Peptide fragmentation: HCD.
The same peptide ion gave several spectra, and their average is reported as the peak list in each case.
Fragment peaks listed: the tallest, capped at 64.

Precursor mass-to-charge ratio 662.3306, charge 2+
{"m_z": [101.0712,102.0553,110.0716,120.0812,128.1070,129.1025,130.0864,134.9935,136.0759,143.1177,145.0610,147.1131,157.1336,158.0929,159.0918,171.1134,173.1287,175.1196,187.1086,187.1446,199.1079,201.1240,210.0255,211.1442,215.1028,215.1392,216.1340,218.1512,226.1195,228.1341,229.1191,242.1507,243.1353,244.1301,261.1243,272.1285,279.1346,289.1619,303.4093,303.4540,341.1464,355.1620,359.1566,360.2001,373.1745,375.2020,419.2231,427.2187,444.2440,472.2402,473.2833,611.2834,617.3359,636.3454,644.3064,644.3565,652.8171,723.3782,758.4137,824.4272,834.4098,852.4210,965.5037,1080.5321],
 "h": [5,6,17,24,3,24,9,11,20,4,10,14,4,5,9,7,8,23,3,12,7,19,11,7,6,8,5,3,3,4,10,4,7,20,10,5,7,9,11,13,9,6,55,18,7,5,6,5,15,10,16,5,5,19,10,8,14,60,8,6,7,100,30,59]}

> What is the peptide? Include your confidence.
SGVDIESYLANR
Match confidence: almost certain, 99%

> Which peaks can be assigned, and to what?
175.1196 (y1), 289.1619 (y2), 360.2001 (y3), 473.2833 (y4), 636.3454 (y5), 723.3782 (y6), 852.4210 (y7), 965.5037 (y8), 1080.5321 (y9), 145.0610 (b2), 244.1301 (b3), 359.1566 (b4), 472.2402 (b5), 158.0929 (y1-NH3), 834.4098 (y7-H2O), 226.1195 (b3-H2O), 341.1464 (b4-H2O), 216.1340 (a3), 444.2440 (a5), 187.1086 (internal-VD-CO), 201.1240 (internal-DI-CO), 215.1028 (internal-VD), 215.1392 (internal-IE-CO), 229.1191 (internal-DI), 243.1353 (internal-IE), 272.1285 (internal-GVD), 102.0553 (imm(E)), 136.0759 (imm(Y))

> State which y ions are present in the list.
y1, y2, y3, y4, y5, y6, y7, y8 and y9.

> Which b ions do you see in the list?
b2, b3, b4 and b5.

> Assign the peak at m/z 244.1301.
For m/z 244.1301, the assignment is b3: the first 3 residues (SGV), charge 1+.